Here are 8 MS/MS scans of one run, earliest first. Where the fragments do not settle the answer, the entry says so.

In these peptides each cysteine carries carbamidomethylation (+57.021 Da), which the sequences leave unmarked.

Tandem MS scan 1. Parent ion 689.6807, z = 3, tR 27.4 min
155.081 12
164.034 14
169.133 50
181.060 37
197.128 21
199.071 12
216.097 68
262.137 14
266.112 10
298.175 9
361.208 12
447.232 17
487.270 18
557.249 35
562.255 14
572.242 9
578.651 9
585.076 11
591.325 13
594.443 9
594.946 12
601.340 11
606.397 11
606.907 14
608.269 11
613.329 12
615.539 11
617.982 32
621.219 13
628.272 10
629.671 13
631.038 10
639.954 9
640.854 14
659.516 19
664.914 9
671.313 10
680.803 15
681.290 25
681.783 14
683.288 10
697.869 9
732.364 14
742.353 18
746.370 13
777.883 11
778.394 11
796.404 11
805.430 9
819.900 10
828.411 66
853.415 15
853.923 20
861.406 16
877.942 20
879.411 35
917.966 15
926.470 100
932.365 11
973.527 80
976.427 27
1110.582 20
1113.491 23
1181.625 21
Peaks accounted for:
- 262.137: y2 +DK
- 361.208: y3 +V
- 805.430: y7
- 973.527: y9 +PA
- 487.270: y9 2+
- 1110.582: y10 +H
- 1181.625: y11 +A
- 591.325: y11 2+
- 640.854: y12 2+ +V
- 697.869: y13 2+ +N
- 777.883: y14 2+ +C
- 828.411: y15 2+ +T
- 877.942: y16 2+ +V
- 926.470: y17 2+ +P
- 617.982: y17 3+
- 216.097: b2 +SQ
- 853.923: b16 2+
- 819.900: y15-NH3 2+
- 917.966: y17-NH3 2+
- 199.071: b2-NH3
- 169.133: int. PV-CO
- 197.128: int. PV
- 298.175: int. PVT
- 613.329: int. PATNTK
- 671.313: int. PVTCNV
Interpretation: SQPVTCNVAHPATNTKVDK
Certainty: 99%
Modified residues: only the fixed ones
Elemental formula: C86H143N27O30S
Specificity: one end was not made by the enzyme

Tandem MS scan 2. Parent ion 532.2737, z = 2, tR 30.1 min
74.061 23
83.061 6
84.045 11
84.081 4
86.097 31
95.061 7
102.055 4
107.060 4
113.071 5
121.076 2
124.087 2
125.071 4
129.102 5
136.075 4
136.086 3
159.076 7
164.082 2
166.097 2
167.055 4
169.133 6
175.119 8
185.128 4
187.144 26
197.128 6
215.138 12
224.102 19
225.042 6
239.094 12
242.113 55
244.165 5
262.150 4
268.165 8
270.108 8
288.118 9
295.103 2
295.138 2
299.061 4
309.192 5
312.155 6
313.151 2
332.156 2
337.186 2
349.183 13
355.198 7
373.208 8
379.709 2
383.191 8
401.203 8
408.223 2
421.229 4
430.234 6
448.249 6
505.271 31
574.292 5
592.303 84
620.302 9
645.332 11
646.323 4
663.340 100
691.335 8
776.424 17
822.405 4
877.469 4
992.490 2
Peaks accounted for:
- 175.119: y1 +R
- 262.150: y2 +S
- 349.183: y3 +S
- 448.249: y4 +V
- 505.271: y5 +G
- 592.303: y6 +S
- 663.340: y7 +A
- 776.424: y8 +L
- 877.469: y9 +T
- 288.118: b3 +[Formyl]-AST
- 401.203: b4 +L
- 332.156: y3-NH3
- 574.292: y6-H2O
- 645.332: y7-H2O
- 379.709: y8-H2O 2+
- 270.108: b3-H2O
- 383.191: b4-H2O
- 159.076: a2
- 373.208: a4
- 185.128: int. LA
- 187.144: int. TL-CO
- 197.128: int. TL-H2O
- 215.138: int. TL
- 74.061: Imm-T
- 86.097: Imm-L/I
Interpretation: [Formyl]-ASTLASGVSSR
Certainty: 45%
Runners-up: AS[Formyl]TLASGVSSR [35%]; AST[Formyl]LASGVSSR [10%]
Positional isomers that this scan does not fully resolve.

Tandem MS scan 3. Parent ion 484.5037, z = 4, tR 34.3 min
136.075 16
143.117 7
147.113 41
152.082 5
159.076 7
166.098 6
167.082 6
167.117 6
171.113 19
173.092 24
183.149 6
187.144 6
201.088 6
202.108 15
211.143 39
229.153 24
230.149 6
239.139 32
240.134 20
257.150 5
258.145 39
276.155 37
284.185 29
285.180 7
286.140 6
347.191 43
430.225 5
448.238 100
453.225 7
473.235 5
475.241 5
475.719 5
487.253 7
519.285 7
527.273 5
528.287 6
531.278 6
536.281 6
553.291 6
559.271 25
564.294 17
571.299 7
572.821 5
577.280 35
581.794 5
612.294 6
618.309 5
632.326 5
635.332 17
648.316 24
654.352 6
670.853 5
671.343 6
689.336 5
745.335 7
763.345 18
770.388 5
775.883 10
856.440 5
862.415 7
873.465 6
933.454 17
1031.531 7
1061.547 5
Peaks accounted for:
- 147.113: y1 +K
- 276.155: y2 +E
- 347.191: y3 +A
- 448.238: y4 +T
- 577.280: y5 +E
- 648.316: y6 +A
- 763.345: y7 +D
- 862.415: y8 +V
- 933.454: y9 +A
- 1061.547: y10 +K
- 531.278: y10 2+
- 581.794: y11 2+ +T
- 632.326: y12 2+ +T
- 775.883: y15 2+ +GET
- 257.150: b2 +[Acetyl]-TL
- 571.299: b5 +KGE
- 258.145: y2-H2O
- 430.225: y4-H2O
- 559.271: y5-H2O
- 745.335: y7-H2O
- 239.139: b2-H2O
- 553.291: b5-H2O
- 654.352: b6-H2O
- 856.440: b8-H2O
- 528.287: b10-H2O 2+
- 635.332: b12-H2O 2+
- 670.853: b13-H2O 2+
- 671.343: b13-NH3 2+
- 229.153: a2
- 143.117: int. AV-CO
- 171.113: int. AV
- 173.092: int. TA
- 201.088: int. AE
- 230.149: int. TK
- 286.140: int. AVD
Interpretation: [Acetyl]-TLKGETTTKAVDAETAEK
Certainty: 85%
Modified residues: acetylation on the N-terminus
Elemental formula: C81H139N21O33
Protein: Immunoglobulin G-binding protein G (spg, P06654)

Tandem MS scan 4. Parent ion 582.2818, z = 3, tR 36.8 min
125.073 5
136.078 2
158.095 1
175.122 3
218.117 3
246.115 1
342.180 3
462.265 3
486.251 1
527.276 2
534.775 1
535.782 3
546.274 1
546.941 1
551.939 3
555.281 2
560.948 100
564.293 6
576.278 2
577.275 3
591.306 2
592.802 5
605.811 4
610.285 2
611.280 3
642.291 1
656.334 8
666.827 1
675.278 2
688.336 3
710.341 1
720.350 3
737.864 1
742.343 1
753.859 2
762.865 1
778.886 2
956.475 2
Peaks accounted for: nothing assigned
Interpretation: no reliable match

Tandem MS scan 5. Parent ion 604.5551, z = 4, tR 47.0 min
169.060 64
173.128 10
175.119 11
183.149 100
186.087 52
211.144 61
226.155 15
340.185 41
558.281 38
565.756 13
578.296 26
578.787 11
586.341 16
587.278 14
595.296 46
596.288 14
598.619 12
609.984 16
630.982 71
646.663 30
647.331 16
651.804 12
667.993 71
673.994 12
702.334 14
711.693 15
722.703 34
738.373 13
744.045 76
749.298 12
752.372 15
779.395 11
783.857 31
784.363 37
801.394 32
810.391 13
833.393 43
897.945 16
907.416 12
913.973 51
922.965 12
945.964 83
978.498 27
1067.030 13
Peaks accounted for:
- 175.119: y1 +R
- 578.296: y10 2+
- 651.804: y11 2+ +M[Oxidation]
- 702.334: y12 2+ +T
- 783.857: y13 2+ +Y
- 833.393: y14 2+ +V
- 945.964: y16 2+ +PK
- 630.982: y16 3+
- 673.994: y17 3+ +E
- 1067.030: y18 2+ +L
- 711.693: y18 3+
- 744.045: y19 3+ +P
- 558.281: y19 4+
- 186.087: b2 +GQ
- 801.394: y14-CH4SO 2+
- 913.973: y16-CH4SO 2+
- 169.060: b2-NH3
- 340.185: int. PLE
- 784.363: y13 2+ isotope
Interpretation: GQPLEPKVYTM[Oxidation]GPPREELS[Formyl]SR
Certainty: 40%
Runners-up: GQPLEPKVYTM[Oxidation]GPPREELSS[Formyl]R [40%]
Positional isomers that this scan does not fully resolve.

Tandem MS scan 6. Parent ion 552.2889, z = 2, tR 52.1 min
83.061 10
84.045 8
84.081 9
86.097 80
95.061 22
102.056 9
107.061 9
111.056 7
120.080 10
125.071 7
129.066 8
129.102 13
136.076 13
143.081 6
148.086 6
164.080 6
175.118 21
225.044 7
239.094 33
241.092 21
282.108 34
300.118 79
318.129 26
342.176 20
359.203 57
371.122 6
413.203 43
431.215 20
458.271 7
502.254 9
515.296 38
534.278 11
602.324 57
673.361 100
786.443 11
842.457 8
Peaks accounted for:
- 175.118: y1 +R
- 359.203: y3 +PS
- 458.271: y4 +V
- 515.296: y5 +G
- 602.324: y6 +S
- 673.361: y7 +A
- 786.443: y8 +L
- 318.129: b3 +[Formyl]-TST
- 431.215: b4 +L
- 502.254: b5 +A
- 342.176: y3-NH3
- 300.118: b3-H2O
- 413.203: b4-H2O
- 102.056: a1
- 86.097: Imm-L/I
Interpretation: [Formyl]-TSTLASGVPSR
Certainty: 85%
Modified residues: formylation on the N-terminus
Elemental formula: C45H78N14O18

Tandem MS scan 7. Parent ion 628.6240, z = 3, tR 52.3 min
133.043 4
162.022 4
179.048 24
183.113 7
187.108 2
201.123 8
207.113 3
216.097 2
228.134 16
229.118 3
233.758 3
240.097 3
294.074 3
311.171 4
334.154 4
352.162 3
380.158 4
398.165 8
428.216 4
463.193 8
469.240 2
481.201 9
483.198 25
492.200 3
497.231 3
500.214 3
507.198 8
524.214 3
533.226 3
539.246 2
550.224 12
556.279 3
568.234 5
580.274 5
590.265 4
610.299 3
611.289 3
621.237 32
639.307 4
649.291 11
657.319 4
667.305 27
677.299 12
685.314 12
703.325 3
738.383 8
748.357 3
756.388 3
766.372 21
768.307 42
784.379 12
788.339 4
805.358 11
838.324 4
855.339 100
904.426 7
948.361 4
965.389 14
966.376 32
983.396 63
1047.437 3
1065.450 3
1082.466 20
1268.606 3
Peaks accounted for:
- 179.048: y1 +C
- 294.074: y2 +D
- 507.198: y4 +RG
- 621.237: y5 +N
- 768.307: y6 +F
- 855.339: y7 +S
- 983.396: y8 +Q
- 492.200: y8 2+
- 1082.466: y9 +V
- 201.123: b2 +VT
- 703.325: b7
- 965.389: y8-H2O
- 966.376: y8-NH3
- 483.198: y8-H2O 2+
- 533.226: y9-NH3 2+
- 183.113: b2-H2O
- 311.171: b3-H2O
- 469.240: b5-H2O
- 685.314: b7-H2O
- 784.379: b8-H2O
- 216.097: int. QS
- 228.134: int. VQ
- 133.043: Imm-C(cam)
Interpretation: VTQGTTS[Formyl]VVQSFNRGDC
Certainty: 60%
Runners-up: VTQGTT[Formyl]SVVQSFNRGDC [25%]
Positional isomers that this scan does not fully resolve.

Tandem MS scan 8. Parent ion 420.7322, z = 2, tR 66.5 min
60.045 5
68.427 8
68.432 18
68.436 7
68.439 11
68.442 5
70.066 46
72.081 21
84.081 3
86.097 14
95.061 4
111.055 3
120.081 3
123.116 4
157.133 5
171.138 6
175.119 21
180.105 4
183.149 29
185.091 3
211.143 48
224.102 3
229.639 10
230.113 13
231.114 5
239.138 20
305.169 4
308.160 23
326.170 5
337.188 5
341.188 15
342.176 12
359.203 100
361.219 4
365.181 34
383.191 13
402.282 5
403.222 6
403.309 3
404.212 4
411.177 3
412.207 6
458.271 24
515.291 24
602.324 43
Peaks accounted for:
- 175.119: y1 +R
- 361.219: y3 +SV
- 458.271: y4 +P
- 229.639: y4 2+
- 515.291: y5 +G
- 602.324: y6 +S
- 239.138: b2 +[Formyl]-LP
- 326.170: b3 +S
- 383.191: b4 +G
- 341.188: y7-H2O 2+
- 308.160: b3-H2O
- 365.181: b4-H2O
- 211.143: a2
- 185.091: int. PS
- 60.045: Imm-S
- 70.066: Imm-P
- 72.081: Imm-V
- 86.097: Imm-L/I
Interpretation: [Formyl]-LPSGPSVR
Certainty: 90%
Modified residues: formylation on the N-terminus
Elemental formula: C36H61N11O12
Protein: NADH dehydrogenase [ubiquinone] 1 subunit C1, mitochondrial (NDUFC1, O43677)

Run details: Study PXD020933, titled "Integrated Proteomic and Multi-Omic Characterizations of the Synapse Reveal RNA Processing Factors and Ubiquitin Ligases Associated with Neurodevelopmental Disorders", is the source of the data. Organisms in this study: Homo sapiens and Mus musculus. PSD fractionation (sucrose/Triton/deoxycholate) or antibody immunoprecipitation from cortex lysate; SDS-PAGE, gel slices trypsin-digested, peptides extracted, stage-tip desalting; nanoLC (EASY-nLC1200) on Q Exactive Plus Orbitrap. Experimental condition: material: cortex; genotype: wild type; treatment: control IgG immunoprecipitation; time: adult; extract: immunoprecipitate. Protein digestion was performed with trypsin. Tandem mass spectra were obtained by HCD.